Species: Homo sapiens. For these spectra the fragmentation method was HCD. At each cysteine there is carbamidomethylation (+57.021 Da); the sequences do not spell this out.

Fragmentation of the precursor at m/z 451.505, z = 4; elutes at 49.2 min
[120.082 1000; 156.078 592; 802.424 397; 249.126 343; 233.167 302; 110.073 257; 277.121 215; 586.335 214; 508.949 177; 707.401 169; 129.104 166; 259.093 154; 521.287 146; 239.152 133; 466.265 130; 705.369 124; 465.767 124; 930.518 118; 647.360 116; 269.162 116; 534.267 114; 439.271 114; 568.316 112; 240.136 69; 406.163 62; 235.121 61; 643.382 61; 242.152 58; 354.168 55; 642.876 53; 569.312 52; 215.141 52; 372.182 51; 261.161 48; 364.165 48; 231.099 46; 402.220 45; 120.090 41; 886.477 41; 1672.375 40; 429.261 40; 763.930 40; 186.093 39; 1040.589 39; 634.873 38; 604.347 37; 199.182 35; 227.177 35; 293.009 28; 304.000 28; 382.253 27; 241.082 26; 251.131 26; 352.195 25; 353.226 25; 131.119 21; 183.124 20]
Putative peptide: LFEELLQKPHEGIIH
Est. probability: 99%
PTMs: none | Molecular formula: C84H131N21O23 | Calculated mass: 1801.9727 Da | Backbone bonds with an ion: 12 of 14 | Source protein: FHF complex subunit HOOK-interacting protein 2B (FHIP2B, Q86V87) | Position in protein: 455-469 | Measured neutral mass: 1801.991 Da
Fragment ions:
110.073  immonium H
120.082  immonium F
156.078  y1
199.182  LL-28 internal
227.177  LL internal
231.099  EE-28 internal
233.167  a2
235.121  PH internal
241.082  EE-18 internal
242.152  LQ internal
249.126  FE-28 internal
259.093  EE internal
261.161  b2
269.162  y2
277.121  FE internal
364.165  PHE internal
382.253  y3
406.163  FEE internal
439.271  y4
465.767  y8^2
466.265  y8^2 13C
521.287  y9-17^2
534.267  PHEGI internal
568.316  y5
586.335  y10^2
642.876  y11^2
643.382  y11^2 13C
705.369  y6
707.401  y12^2
802.424  y7
930.518  y8